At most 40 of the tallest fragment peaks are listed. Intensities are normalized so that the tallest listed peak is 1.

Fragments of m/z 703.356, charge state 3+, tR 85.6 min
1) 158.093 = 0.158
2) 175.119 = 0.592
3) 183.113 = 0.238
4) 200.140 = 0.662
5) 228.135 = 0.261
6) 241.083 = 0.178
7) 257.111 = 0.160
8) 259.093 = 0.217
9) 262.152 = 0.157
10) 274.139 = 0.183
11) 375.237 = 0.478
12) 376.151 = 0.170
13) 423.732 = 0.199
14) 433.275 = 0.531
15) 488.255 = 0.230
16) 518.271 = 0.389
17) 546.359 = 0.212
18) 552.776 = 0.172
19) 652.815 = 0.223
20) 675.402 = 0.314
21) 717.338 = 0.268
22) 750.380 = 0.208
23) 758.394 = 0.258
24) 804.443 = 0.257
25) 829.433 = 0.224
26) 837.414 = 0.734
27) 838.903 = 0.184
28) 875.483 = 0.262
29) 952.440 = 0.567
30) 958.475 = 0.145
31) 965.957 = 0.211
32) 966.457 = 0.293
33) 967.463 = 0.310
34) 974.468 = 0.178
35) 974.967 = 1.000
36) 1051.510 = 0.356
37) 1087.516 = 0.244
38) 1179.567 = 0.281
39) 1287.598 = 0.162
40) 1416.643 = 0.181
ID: [TMTpro]-QLEEAEEEATRANASR [99%]
Formula: C79[13C]7H143N25[15N]2O34; Explained intensity: 46%; From protein: Myosin-10 (Myh10, Q61879); Residues: 1885-1900; Observed mass: 2107.046 Da; Residues whose order the peaks leave open: A9-R11, A12-A14
Ion assignments: y_1+ (175.119); y_2+ (262.152); y_5+ (518.271); y_8++ (423.732); y_9++ (488.255); y_10++ (552.776); y_12++ (652.815); y_13++ (717.338); b_1+ (433.275); b_2+ (546.359); b_3+ (675.402); b_4+ (804.443); b_5+ (875.483); y_1-NH3+ (158.093); y_7-NH3+ (758.394); y_8-NH3+ (829.433); y_9-NH3+ (958.475); y_10-NH3+ (1087.516); y_12-NH3+ (1287.598); y_13-NH3+ (1416.643); internal EE-H2O (241.083); internal EE (259.093)

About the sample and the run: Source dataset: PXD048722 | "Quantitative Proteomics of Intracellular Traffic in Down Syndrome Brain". The sample under study is from Mus musculus. Sample conditions: strain: Ts65Dn x B6C3F1 offspring; material: cerebral cortex synaptic fraction; extract: Triton-insoluble synaptic fraction. Digested with trypsin. Data acquired on Orbitrap Fusion.